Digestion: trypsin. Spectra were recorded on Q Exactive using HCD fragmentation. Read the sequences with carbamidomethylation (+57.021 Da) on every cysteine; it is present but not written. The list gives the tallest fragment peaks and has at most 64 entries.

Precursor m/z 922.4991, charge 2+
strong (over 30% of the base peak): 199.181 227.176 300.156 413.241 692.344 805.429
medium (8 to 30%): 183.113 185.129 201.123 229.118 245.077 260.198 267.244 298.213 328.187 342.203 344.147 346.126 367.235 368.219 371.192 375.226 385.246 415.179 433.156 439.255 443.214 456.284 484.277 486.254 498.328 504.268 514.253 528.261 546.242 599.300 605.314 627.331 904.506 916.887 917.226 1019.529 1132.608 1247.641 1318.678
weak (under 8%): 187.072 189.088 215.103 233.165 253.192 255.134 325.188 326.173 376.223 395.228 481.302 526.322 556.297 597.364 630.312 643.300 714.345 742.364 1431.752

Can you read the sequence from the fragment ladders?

With a charge of 2+, the precursor at m/z 922.4991 amounts to 1842.984 Da as a neutral molecule.

We read the y series from the C-terminus, starting from water plus a proton (19.018):
y2 260.198: +241.180 = a gap that may be K + L/I (this step gives no order)
y3 375.226: +115.028 = D
y4 504.268: +129.042 = E
y5 605.314: +101.046 = T
y6 692.344: +87.030 = S
y7 805.429: +113.085 = L/I
y8 904.506: +99.077 = V
y9 1019.529: +115.023 = D
y10 1132.608: +113.079 = L/I
y11 1247.641: +115.033 = D
y12 1318.678: +71.037 = A
y13 1431.752: +113.074 = L/I
End of the y ladder to MH+: 412.24 = unidentified residues

b series, N-terminal end first, starting from the mass of a proton (1.007):
b2 227.176: +226.169 = maybe L/I + L/I
b3 298.213: +71.037 = A
b4 413.241: +115.028 = D
b5 526.322: +113.081 = L/I
b6 597.364: +71.042 = A

So far the sequence reads (226.169 Da)ADLADLDVLSTED(241.180 Da), with masses in place of the unread parts. Each L may be isoleucine.

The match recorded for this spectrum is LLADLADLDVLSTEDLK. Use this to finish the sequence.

LL accounts for the 226.169 gap (calc. 226.168).
LK accounts for the 241.180 gap (calc. 241.179).
The whole peptide comes to 1842.983 Da, against 1842.984 measured.

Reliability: secure
Peaks accounted for:
260.198: y2
375.226: y3
504.268: y4
605.314: y5
692.344: y6
805.429: y7
904.506: y8
1019.529: y9
1132.608: y10
1247.641: y11
1318.678: y12
1431.752: y13
227.176: b2
298.213: b3
413.241: b4
526.322: b5
597.364: b6
486.254: y4-H2O
395.228: b4-H2O
199.181: a2
385.246: a4
498.328: a5
183.113: LS-H2O internal
185.129: LA internal
187.072: AD internal
189.088: ST internal
201.123: LS internal
215.103: DV internal
229.118: DL internal
245.077: ED internal
300.156: LAD internal
328.187: LDV internal
344.147: DLD internal
346.126: TED internal
371.192: ADLA internal
433.156: STED internal
443.214: DLDV internal